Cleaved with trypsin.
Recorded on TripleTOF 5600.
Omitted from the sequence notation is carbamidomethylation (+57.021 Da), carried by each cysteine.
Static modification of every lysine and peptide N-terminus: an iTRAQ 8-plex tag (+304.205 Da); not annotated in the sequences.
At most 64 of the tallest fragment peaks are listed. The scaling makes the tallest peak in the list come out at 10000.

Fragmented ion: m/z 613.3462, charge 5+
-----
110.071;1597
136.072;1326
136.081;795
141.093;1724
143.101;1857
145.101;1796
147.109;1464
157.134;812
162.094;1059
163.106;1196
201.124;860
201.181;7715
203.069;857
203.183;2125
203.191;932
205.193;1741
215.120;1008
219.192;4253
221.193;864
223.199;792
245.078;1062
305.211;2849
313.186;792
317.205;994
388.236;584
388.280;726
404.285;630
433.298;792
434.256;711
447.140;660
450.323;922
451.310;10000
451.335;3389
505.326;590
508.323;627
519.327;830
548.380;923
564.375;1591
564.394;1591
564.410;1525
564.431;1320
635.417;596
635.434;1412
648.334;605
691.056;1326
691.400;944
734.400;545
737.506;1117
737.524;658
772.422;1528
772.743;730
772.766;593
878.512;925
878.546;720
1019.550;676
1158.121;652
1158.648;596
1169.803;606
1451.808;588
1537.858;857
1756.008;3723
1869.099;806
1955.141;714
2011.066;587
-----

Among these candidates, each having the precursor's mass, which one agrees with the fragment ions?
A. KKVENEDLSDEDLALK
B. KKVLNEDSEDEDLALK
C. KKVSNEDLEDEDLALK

KKVENEDLSDEDLALK, labeled A. Matched b and y ion counts: 10 for A, 8 for B and 8 for C.

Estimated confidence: 0.99
Peak labels: 451.310 = y1, 564.394 = y2, 635.434 = y3, 737.506 = b1, 1169.803 = b2, 1756.008 = b7, 878.512 = b7++, 1869.099 = b8, 691.056 = b10+++, 1158.121 = b12++, 772.422 = b12+++, 305.211 = cleaved tag